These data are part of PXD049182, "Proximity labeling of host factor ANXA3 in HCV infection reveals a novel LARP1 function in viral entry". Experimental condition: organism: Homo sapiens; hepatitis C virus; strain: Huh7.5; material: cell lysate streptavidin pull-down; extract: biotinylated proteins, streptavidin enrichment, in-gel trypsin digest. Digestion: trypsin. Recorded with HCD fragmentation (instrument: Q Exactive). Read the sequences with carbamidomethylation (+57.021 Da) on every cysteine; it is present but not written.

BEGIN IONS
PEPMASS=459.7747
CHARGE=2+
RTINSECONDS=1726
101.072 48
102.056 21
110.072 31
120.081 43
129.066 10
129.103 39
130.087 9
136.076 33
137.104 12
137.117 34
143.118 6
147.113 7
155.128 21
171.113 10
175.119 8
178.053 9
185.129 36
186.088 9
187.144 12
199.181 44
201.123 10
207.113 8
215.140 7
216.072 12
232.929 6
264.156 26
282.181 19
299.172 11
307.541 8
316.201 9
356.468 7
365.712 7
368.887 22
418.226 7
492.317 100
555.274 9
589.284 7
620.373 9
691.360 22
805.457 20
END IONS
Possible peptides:
  LGQQPLPR(+10) - very high
Modified residues: a heavy SILAC label on R8
Mass error: +2.9 ppm
Bonds covered: 6 of 7
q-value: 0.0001
Protein match: Tumor suppressor ARF (CDKN2A, Q8N726)
Annotation: 101.072 [Imm-Q]; 143.118 [a2+]; 171.113 [b2+]; 185.129 [y1+]; 282.181 [y2+]; 299.172 [b3+]; 492.317 [y4+]; 620.373 [y5+]; 805.457 [y7+]